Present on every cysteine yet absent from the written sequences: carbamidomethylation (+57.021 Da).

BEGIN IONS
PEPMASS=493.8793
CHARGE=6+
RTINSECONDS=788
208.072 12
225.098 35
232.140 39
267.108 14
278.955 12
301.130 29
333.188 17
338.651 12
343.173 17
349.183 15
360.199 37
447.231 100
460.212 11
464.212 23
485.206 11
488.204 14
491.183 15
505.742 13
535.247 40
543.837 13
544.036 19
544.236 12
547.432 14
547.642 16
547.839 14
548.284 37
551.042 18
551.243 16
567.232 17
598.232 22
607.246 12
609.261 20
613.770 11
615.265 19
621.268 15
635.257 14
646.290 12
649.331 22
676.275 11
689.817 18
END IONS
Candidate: QGYHHEHSVDSSGHSGSHHSHTTSQGR + a sodium ion in place of a proton (+21.982 Da) (site open) (toss-up)
Precursor neutral mass: 2957.232 Da
Identified fragments: 447.23 [y4] | 232.14 [y2] | 548.28 [y5] | 360.20 [y3] | 225.10 [int(HS)] | 301.13 [int(YH)] | 649.33 [y6] | 598.23 [b10-NH3 2+] | 689.82 [y13 2+] | 343.17 [y3-NH3] | 621.27 [y18 3+] | 491.18 [b8-NH3 2+] | 505.74 [y9 2+] | 460.21 [y13 3+]

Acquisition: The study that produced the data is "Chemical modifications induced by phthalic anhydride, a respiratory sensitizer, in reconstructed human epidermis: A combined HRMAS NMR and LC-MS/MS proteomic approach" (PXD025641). Derived from Homo sapiens. Experimental condition: material: reconstructed human epidermis. Enzyme: trypsin. Acquisition was done on Q Exactive HF.